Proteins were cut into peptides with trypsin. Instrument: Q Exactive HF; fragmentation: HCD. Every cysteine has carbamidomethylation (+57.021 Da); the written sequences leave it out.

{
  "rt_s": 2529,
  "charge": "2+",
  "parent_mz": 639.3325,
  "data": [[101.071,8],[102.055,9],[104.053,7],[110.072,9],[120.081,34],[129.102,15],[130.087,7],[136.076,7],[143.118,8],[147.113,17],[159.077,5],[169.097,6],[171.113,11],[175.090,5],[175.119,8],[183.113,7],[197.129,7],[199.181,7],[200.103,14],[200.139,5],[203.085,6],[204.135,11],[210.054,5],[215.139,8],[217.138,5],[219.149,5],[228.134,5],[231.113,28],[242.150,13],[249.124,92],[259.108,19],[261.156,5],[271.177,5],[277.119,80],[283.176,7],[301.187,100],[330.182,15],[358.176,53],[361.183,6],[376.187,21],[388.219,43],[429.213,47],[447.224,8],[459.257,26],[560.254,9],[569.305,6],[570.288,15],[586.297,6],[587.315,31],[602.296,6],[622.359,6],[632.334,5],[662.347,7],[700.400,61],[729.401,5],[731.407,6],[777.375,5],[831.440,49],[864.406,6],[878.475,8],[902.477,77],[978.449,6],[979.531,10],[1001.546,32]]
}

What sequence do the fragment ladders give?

Precursor: m/z 639.3325; charge: 2+; neutral mass: 1276.650 Da.

Here is the y series, read from the C-terminus and starting from water plus a proton (19.018):
y1 147.113: +128.095 = K
y2 204.135: +57.022 = G
y3 301.187: +97.052 = P
y4 388.219: +87.032 = S
y5 459.257: +71.038 = A
y6 587.315: +128.058 = Q
y7 700.400: +113.085 = L/I
y8 831.440: +131.040 = M
y9 902.477: +71.037 = A
y10 1001.546: +99.069 = V
Gap between the last y ion and the whole peptide (MH+): 276.11 = a gap that may be E + F (this step gives no order)

b fragments, read from the N-terminus, starting with one proton (1.007):
b2 277.119: +276.112 = a gap that may be E + F (this step gives no order)
b3 376.187: +99.068 = V
b4 447.224: +71.037 = A

Combined: <gap 276.112>VAMLQASPGK. These steps give only the mass of each gap. Each L may be isoleucine.

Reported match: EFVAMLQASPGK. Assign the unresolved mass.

The gap of 276.112 is EF, calculated 276.111.
Calculated mass 1276.649 Da; observed 1276.650 Da.

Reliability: 0.99
Fragment matches: imm. Q (101.07); a1 (102.06); imm. M (104.05); imm. F (120.08); y1-H2O (129.10); y1-NH3 (130.09); internal VA-CO (143.12); y1 (147.11); internal AS (159.08); internal VA (171.11); internal AM-CO (175.09); internal QA (200.10); internal AM (203.09); y2 (204.14); internal LQ (242.15); a2 (249.12); b2-H2O (259.11); b2 (277.12); y3-H2O (283.18); y3 (301.19); b3-H2O (358.18); b3 (376.19); y4 (388.22); b4-H2O (429.21); b4 (447.22); y5 (459.26); b5-H2O (560.25); y6-H2O (569.31); y6-NH3 (570.29); y6 (587.32); y7 (700.40); y8 (831.44); y9 (902.48); y10 (1001.55)